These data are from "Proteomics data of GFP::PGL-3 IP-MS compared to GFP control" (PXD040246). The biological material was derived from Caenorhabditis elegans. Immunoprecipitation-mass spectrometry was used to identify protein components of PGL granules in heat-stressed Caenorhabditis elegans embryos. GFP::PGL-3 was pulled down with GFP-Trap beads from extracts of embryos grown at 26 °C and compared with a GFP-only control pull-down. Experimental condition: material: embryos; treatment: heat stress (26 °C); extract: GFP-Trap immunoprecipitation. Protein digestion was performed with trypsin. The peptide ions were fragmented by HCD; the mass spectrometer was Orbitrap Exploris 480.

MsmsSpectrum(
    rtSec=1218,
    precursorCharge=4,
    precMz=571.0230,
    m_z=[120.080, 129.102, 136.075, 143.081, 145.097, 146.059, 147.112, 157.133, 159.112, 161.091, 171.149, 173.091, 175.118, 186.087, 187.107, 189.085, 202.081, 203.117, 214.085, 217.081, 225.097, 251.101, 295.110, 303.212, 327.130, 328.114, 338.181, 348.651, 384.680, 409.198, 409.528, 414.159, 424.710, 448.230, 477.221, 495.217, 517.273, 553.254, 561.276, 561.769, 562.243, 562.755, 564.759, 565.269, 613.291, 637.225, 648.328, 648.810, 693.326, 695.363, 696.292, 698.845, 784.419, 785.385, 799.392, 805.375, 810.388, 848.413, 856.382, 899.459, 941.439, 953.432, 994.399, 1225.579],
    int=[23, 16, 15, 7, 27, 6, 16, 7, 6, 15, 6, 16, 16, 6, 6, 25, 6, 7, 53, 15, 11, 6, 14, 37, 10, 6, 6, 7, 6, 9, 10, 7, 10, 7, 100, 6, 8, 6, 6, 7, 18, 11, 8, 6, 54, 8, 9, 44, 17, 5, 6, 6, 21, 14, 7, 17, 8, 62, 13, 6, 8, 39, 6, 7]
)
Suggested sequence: TAPNDSVNSVAPDDIHETDKR, 90%
Modifications: none; Molecular formula: C93H149N29O38; Error: +0.5 ppm; Backbone bonds with an ion: 9 of 20; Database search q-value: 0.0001; Protein match: Hypersensitive to pore-forming toxin protein 40 (hpo-40, Q23647); Residues: 626-646
Fragment annotation: 175.118 y_1, 303.212 y_2, 648.328 y_5, 785.385 y_6, 564.759 y_9^2, 1225.579 y_10, 613.291 y_10^2, 409.198 y_10^3, 648.810 y_11^2, 848.413 y_15^2, 173.091 b_2, 384.680 y_6-17^2, 145.097 a_2, 327.130 int. PND, 328.114 int. PDD, 414.159 int. PNDS, 495.217 int. DIHE, 409.528 y_10^3 M+1